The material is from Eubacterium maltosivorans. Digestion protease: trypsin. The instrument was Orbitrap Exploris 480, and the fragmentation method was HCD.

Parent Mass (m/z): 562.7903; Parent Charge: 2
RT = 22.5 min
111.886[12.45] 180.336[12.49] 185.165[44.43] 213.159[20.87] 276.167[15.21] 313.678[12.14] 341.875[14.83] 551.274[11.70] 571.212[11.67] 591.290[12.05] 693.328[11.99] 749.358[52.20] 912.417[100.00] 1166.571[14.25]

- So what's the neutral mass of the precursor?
  (m/z − 1.00728) × 2 = 1123.566 Da.

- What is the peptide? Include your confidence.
  LVYGTWETR
Posterior probability: 99%
Next best: -

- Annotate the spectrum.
  a2: 185.165
b2: 213.159
y2: 276.167
y4: 591.290
y6: 749.358
y7: 912.417

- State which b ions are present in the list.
  b2.

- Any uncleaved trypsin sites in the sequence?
  No site was missed.